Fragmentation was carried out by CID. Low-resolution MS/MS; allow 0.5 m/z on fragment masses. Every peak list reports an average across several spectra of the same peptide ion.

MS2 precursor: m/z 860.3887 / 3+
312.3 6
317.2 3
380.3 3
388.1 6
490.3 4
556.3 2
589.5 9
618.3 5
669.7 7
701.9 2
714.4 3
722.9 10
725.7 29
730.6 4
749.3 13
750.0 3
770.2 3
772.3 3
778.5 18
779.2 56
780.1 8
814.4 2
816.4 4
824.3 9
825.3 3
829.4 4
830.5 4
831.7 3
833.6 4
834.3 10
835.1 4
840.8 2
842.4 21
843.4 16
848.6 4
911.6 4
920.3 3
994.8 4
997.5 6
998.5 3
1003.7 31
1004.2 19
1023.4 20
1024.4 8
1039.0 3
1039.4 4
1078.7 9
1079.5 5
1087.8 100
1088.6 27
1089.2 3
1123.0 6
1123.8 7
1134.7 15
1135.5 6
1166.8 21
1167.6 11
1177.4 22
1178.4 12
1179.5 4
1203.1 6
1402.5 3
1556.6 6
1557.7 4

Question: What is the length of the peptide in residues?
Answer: It has 24 residues.

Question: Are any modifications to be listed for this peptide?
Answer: Yes, modified as follows: carbamidomethylation on C2 and carbamidomethylation on C16.

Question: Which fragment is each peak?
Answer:
312.3: y2
920.3: y8
1177.4: y10
589.5: y10 2+
730.6: y13 2+
1556.6: y14
779.2: y14 2+
911.6: y16 2+
1003.7: y18 2+
1039.0: y19 2+
1087.8: y20 2+
725.7: y20 3+
1123.0: y21 2+
749.3: y21 3+
1166.8: y22 2+
1023.4: b10
1402.5: b14
701.9: b14 2+
830.5: b16 2+
1134.7: b22 2+
1203.1: b23 2+
816.4: y7-NH3
1078.7: y20-H2O 2+
317.2: b3-H2O
388.1: b4-H2O
834.3: y15-H2O 2+ or y15-NH3 2+
1024.4: b10 iso1
1178.4: y10 iso1
1557.7: y14 iso1

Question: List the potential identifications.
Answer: SC(cam)SAPAPSHQPPGKPC(cam)SGTAYEHR [0.99]

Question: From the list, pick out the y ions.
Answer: y2, y8, y10, y13, y14, y16, y18, y19, y20, y21 and y22.